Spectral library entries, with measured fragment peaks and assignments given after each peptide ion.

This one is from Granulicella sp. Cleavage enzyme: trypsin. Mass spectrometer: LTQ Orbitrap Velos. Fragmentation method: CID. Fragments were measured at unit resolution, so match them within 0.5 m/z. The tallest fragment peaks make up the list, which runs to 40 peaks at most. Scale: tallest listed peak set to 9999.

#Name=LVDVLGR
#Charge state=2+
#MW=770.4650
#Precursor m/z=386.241
MZ | relative abundance | label
559.3 | 9999 | y5
213.0 | 3288 | b2
185.1 | 2771 | a2
560.3 | 2331 | y5 13C
368.2 | 1205 | 
345.3 | 890 | y3
377.0 | 754 | 
328.2 | 599 | 
232.1 | 568 | y2
540.4 | 541 | b5
427.2 | 518 | 
444.4 | 421 | y4
215.1 | 379 | y2-NH3
369.1 | 378 | 
214.2 | 321 | 
229.0 | 287 | 
228.0 | 251 | 
399.4 | 247 | 
658.4 | 244 | y6
175.1 | 220 | y1
541.4 | 201 | 
350.3 | 187 | 
371.9 | 175 | 
323.1 | 170 | 
445.3 | 167 | y4 13C
374.4 | 166 | 
186.2 | 153 | 
355.4 | 147 | 
343.2 | 147 | 
329.2 | 139 | 
351.2 | 135 | 
377.7 | 125 | 
428.3 | 123 | 
257.1 | 122 | 
210.0 | 122 | 
363.8 | 118 | 
325.3 | 117 | 
513.5 | 115 | 
544.2 | 115 | 
346.3 | 115 | 
Conf.: confident, 99%

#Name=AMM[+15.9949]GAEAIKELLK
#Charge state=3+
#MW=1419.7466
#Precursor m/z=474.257
MZ | relative abundance | label
610.0 | 9999 | y11^2
536.5 | 2561 | y10^2
450.8 | 1976 | y12^3
610.9 | 1833 | 
395.4 | 927 | 
315.8 | 763 | y5^2
453.1 | 698 | 
675.5 | 668 | y12^2
630.3 | 585 | y5
456.3 | 438 | 
407.1 | 416 | b4
447.1 | 406 | 
578.0 | 385 | 
175.1 | 358 | a2
631.4 | 356 | 
457.2 | 331 | 
385.8 | 317 | 
789.5 | 273 | 
203.1 | 253 | b2
637.0 | 243 | 
404.3 | 232 | 
537.4 | 231 | 
465.3 | 190 | 
386.8 | 186 | 
436.1 | 182 | 
407.9 | 182 | 
463.2 | 177 | 
576.6 | 177 | 
442.0 | 168 | 
458.4 | 159 | 
508.3 | 154 | 
350.1 | 150 | 
672.6 | 141 | 
464.6 | 137 | 
359.3 | 137 | 
581.6 | 128 | 
443.0 | 127 | 
403.3 | 125 | 
494.6 | 124 | 
646.4 | 122 | 
Conf.: confident, 98%

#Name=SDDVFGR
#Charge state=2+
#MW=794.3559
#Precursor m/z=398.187
MZ | relative abundance | label
379.2 | 9999 | y3
593.3 | 8637 | y5
389.2 | 5053 | precursor-H2O^2
318.1 | 3156 | b3
417.1 | 2795 | b4
203.0 | 2575 | b2
478.3 | 2447 | y4
380.2 | 2355 | y3 13C
371.1 | 2116 | 
594.3 | 1715 | y5 13C
232.1 | 1533 | y2
157.0 | 1001 | y1-H2O
175.0 | 835 | a2 or y1
564.2 | 654 | b5
479.3 | 488 | y4 13C
381.1 | 381 | 
359.2 | 380 | 
546.2 | 344 | b5-H2O
418.1 | 341 | b4 13C
372.1 | 285 | 
506.3 | 263 | 
319.1 | 261 | 
300.1 | 226 | b3-H2O
353.2 | 196 | 
204.1 | 194 | 
565.3 | 193 | b5 13C
369.0 | 181 | 
355.1 | 180 | 
375.6 | 153 | 
187.1 | 149 | 
297.1 | 145 | 
115.1 | 140 | 
390.2 | 136 | 
708.3 | 135 | 
437.9 | 131 | 
362.3 | 130 | 
288.9 | 129 | 
376.3 | 129 | 
373.2 | 118 | 
263.0 | 116 | 
Conf.: confident, 99%